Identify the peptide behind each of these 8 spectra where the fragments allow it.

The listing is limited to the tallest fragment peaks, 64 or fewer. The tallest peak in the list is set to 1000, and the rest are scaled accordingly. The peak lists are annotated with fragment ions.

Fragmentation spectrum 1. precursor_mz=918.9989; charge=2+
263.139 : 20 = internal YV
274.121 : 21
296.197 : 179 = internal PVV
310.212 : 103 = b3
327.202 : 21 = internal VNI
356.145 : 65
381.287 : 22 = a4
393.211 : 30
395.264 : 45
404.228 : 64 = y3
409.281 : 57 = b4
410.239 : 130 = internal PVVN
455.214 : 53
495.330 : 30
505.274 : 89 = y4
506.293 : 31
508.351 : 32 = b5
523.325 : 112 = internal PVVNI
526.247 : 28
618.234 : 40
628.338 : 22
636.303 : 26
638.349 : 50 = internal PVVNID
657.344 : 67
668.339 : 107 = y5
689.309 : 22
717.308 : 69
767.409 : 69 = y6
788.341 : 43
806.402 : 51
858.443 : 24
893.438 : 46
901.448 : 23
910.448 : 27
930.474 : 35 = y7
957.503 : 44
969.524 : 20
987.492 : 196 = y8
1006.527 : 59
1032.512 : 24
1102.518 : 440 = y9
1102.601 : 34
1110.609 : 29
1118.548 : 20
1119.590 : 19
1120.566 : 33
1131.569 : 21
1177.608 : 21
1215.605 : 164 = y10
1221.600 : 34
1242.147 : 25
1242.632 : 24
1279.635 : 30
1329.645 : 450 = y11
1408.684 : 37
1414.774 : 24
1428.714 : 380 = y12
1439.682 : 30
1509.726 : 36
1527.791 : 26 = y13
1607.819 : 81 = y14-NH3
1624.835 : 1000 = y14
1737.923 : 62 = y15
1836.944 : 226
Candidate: VLPVVNIDGYVYTWAK (confidence 0.99)
Mods: none
Monoisotopic mass: 1835.9822 Da
Matched intensity: 71%
Bond coverage: 13 of 15
From protein: Carboxypeptidase B (Cpb1, B2RS76)
Position in protein: 212-227

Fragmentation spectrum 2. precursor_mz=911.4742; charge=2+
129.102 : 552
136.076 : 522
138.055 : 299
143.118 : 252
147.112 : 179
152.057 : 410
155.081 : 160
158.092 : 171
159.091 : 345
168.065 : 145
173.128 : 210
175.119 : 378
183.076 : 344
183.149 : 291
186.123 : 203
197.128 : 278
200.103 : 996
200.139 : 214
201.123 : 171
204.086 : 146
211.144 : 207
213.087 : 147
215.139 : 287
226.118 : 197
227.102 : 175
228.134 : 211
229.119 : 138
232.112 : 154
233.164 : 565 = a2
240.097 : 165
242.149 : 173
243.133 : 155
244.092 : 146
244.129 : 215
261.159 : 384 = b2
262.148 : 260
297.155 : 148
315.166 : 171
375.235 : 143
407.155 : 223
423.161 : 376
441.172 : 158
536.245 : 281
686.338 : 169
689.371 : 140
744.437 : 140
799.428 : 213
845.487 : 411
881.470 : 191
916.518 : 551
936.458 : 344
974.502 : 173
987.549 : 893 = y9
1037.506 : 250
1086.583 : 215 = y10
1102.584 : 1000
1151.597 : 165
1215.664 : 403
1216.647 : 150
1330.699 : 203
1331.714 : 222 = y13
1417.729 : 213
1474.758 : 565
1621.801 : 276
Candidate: LFTESTGVLALEDKELG (confidence 0.45)

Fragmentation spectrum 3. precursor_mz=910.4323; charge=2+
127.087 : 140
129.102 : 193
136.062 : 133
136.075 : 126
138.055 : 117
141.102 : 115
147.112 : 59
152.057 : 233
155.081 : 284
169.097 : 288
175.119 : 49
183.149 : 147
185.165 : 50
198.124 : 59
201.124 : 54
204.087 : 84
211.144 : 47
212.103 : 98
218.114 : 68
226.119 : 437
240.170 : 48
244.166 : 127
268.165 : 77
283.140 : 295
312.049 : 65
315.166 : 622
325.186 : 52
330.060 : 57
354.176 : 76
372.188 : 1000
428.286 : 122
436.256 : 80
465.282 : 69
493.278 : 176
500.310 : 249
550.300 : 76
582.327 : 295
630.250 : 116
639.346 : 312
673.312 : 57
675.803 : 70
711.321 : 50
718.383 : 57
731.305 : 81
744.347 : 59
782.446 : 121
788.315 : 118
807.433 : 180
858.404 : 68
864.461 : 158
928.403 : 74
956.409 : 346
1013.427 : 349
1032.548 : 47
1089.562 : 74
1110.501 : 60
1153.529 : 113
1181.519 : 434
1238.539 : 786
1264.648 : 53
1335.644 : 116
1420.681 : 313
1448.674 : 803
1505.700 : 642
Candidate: unidentified

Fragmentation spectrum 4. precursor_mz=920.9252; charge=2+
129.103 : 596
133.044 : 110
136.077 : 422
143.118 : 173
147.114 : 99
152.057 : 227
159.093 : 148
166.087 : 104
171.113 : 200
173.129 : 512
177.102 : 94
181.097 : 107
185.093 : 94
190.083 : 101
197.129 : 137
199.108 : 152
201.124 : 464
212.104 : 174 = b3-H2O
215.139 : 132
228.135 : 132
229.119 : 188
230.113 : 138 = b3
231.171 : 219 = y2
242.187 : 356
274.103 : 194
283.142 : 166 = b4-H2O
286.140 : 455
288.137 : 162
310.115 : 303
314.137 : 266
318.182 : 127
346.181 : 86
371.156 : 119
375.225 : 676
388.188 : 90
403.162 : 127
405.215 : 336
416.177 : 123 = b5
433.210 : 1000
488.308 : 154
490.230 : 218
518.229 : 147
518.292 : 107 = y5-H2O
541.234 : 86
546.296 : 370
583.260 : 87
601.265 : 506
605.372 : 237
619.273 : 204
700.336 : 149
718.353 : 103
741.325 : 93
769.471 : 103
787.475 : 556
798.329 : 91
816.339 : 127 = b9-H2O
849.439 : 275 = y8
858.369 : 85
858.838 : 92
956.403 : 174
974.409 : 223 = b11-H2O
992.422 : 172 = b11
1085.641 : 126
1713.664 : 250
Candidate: AASADSTTEGTPTDGFTVL (confidence 0.60)

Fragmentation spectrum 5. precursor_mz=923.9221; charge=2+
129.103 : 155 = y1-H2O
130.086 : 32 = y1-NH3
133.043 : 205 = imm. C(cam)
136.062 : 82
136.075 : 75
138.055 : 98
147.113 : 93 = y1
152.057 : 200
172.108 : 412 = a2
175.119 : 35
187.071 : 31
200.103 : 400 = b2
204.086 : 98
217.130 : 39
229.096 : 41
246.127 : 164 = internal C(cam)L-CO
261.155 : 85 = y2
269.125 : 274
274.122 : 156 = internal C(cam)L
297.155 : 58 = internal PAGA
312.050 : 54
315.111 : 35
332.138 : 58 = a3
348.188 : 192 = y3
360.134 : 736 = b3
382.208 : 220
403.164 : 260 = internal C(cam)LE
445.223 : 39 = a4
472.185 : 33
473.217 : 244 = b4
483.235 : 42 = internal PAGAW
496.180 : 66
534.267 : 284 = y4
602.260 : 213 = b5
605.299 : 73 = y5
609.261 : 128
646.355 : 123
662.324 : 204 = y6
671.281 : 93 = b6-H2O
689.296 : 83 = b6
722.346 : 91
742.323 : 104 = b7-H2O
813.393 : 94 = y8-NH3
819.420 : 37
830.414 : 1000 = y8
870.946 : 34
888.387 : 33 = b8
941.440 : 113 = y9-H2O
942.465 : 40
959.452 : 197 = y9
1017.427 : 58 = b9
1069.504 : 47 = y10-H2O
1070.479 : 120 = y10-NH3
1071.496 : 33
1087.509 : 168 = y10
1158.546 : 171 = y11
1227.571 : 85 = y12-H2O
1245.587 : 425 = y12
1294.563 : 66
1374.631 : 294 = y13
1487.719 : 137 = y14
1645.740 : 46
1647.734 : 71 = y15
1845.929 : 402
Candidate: (cam)-AAC(cam)LESAQEPAGAWSNK (confidence 0.70)

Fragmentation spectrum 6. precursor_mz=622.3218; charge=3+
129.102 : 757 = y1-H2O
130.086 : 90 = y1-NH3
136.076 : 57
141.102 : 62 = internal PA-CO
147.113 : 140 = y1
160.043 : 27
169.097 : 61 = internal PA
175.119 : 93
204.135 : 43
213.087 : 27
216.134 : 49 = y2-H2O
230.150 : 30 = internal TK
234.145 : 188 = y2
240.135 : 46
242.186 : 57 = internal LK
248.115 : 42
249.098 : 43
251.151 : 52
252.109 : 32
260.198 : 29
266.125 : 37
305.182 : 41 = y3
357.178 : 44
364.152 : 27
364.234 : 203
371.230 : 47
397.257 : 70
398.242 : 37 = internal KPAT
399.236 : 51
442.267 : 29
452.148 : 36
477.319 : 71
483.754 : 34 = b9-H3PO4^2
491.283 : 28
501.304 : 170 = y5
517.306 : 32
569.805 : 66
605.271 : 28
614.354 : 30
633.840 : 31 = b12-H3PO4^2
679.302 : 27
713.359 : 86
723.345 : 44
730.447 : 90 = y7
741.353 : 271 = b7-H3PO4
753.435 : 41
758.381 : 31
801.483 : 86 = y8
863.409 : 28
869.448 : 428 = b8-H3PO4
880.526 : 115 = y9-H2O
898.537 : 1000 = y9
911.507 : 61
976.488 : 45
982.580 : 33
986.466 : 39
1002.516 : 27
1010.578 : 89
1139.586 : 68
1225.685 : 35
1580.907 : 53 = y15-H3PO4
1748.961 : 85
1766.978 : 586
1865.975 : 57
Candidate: ADSRES(ph)LKPATKPVASK (confidence 0.50); ADS(ph)RESLKPATKPVASK (confidence 0.40)
From protein: Microtubule-associated protein 1B (Map1b, P14873)
Position in protein: 539-555

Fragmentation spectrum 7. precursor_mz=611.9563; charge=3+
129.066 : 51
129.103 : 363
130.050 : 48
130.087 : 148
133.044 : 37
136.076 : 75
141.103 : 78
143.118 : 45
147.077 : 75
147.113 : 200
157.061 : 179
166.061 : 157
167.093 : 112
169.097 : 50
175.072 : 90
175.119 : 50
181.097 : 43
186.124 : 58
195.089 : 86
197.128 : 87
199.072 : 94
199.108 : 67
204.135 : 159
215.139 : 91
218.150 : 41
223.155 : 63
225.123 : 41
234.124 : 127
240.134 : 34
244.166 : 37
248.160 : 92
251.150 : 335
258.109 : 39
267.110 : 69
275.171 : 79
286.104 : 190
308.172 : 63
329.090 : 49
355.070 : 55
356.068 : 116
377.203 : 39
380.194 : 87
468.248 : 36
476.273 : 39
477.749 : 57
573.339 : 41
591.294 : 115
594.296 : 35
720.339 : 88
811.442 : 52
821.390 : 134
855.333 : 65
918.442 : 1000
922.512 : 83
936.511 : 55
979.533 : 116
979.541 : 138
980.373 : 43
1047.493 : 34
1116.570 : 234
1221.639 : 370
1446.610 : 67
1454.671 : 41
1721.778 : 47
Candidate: no peptide assigned

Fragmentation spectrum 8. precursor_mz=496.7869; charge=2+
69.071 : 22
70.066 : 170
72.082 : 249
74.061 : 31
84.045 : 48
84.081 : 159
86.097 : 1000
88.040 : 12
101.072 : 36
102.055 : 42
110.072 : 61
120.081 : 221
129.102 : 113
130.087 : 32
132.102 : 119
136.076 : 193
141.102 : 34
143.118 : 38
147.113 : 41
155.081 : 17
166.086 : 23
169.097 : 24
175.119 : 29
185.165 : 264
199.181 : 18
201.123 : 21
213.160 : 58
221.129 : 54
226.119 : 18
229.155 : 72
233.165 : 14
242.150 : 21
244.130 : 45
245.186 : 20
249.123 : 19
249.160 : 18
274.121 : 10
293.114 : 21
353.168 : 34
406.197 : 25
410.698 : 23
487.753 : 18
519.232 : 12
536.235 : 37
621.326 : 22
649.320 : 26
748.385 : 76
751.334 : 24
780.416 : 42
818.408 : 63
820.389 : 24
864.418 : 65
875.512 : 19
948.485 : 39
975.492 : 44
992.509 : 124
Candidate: no reliable match

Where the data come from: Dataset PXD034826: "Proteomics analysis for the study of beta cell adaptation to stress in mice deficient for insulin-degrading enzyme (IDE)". Species: Mus musculus. Enzymatic digestion was performed using trypsin. The instrument was timsTOF. Fragment m/z values are singly charged equivalents where a charge could be assigned, and as recorded otherwise.